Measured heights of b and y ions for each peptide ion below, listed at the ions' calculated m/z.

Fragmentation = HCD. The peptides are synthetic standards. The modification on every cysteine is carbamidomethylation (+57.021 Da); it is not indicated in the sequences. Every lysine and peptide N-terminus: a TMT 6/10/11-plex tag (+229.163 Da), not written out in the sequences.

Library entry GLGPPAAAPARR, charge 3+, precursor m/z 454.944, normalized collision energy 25
[175.119, 38%] y1,
[250.159, 51%] y4^2,
[285.677, 26%] y5^2,
[287.192, 2%] b1,
[321.196, 15%] y6^2,
[400.276, 6%] b2,
[402.257, 4%] y3,
[405.241, 6%] y8^2,
[453.767, 8%] y9^2,
[457.297, 100%] b3,
[482.278, 37%] y10^2,
[499.310, 93%] y4,
[538.820, 3%] y11^2,
[570.347, 22%] y5,
[594.856, 39%] b11^2,
[641.384, 20%] y6,
[712.421, 11%] y7,
[722.440, 41%] b6,
[793.477, 30%] b7,
[809.474, 13%] y8,
[864.514, 27%] b8

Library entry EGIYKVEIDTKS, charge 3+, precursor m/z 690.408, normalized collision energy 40
[359.213, 49%] b1,
[416.234, 46%] b2,
[463.308, 25%] y2,
[525.323, 46%] b5^2,
[529.318, 50%] b3,
[564.355, 100%] y3,
[574.858, 25%] b6^2,
[639.379, 56%] b7^2,
[679.382, 36%] y4,
[689.421, 9%] y8^2,
[692.382, 27%] b4,
[695.921, 12%] b8^2,
[753.434, 65%] b9^2,
[770.953, 14%] y9^2,
[792.466, 33%] y5,
[803.958, 8%] b10^2,
[827.495, 5%] y10^2,
[856.006, 14%] y11^2,
[921.509, 34%] y6,
[1020.577, 22%] y7,
[1049.640, 7%] b5,
[1148.708, 6%] b6,
[1277.751, 8%] b7,
[1505.862, 5%] b9

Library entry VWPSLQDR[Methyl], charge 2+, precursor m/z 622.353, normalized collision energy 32
[189.135, 94%] y1,
[304.162, 3%] y2,
[329.239, 100%] b1,
[365.198, 1%] y6^2,
[432.220, 2%] y3,
[458.238, 3%] y7^2,
[515.318, 57%] b2,
[545.304, 2%] y4,
[632.336, 6%] y5,
[699.403, 11%] b4,
[729.389, 52%] y6,
[812.487, 9%] b5,
[915.468, 47%] y7,
[940.545, 5%] b6,
[1055.572, 23%] b7